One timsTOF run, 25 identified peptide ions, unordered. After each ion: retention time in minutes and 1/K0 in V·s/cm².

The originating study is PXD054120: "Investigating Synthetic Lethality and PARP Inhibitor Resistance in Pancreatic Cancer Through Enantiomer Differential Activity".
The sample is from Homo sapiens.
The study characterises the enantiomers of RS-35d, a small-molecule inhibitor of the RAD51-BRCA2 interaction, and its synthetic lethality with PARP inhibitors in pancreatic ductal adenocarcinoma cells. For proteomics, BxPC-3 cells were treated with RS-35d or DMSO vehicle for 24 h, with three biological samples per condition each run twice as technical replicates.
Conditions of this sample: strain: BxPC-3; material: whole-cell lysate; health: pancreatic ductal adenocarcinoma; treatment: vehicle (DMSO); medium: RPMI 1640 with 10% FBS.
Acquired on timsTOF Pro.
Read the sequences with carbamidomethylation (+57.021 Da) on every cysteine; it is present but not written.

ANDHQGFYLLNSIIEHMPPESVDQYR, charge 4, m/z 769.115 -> 1/K0 0.946, RT 50.2 min
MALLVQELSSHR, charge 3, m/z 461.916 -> 1/K0 0.769, RT 33.9 min
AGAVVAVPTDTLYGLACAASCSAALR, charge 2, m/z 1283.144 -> 1/K0 1.343, RT 51.0 min
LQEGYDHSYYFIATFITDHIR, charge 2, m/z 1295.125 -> 1/K0 1.277, RT 51.3 min
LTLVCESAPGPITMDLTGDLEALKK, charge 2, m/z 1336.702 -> 1/K0 1.346, RT 49.2 min
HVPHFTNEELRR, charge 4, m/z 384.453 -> 1/K0 0.703, RT 15.5 min
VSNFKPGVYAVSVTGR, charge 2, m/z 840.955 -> 1/K0 1.047, RT 28.1 min
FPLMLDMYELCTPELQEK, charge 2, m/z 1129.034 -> 1/K0 1.212, RT 54.5 min
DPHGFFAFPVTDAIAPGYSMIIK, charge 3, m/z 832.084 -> 1/K0 0.935, RT 55.8 min
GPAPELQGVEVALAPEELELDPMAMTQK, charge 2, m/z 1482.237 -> 1/K0 1.372, RT 55.5 min
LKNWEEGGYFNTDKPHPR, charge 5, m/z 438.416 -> 1/K0 0.759, RT 21.8 min
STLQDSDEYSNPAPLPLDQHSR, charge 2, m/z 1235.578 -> 1/K0 1.212, RT 30.4 min
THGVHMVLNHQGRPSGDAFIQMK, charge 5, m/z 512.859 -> 1/K0 0.846, RT 23.7 min
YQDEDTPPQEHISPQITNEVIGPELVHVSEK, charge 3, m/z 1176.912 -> 1/K0 1.058, RT 38.3 min
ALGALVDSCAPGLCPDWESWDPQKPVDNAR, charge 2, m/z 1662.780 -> 1/K0 1.392, RT 45.2 min
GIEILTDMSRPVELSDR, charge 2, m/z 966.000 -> 1/K0 1.171, RT 40.5 min
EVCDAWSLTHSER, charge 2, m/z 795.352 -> 1/K0 1.077, RT 25.5 min
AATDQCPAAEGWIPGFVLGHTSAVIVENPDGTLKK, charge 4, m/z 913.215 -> 1/K0 1.101, RT 47.8 min
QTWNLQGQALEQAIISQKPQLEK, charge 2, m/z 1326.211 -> 1/K0 1.340, RT 41.7 min
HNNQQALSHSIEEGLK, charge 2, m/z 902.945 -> 1/K0 1.090, RT 20.0 min
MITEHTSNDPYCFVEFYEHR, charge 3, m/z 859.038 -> 1/K0 0.976, RT 36.8 min
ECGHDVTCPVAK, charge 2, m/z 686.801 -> 1/K0 0.936, RT 13.3 min
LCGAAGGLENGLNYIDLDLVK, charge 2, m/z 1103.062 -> 1/K0 1.208, RT 50.5 min
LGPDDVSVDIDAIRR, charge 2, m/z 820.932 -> 1/K0 1.069, RT 35.6 min
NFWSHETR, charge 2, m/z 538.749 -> 1/K0 0.836, RT 17.5 min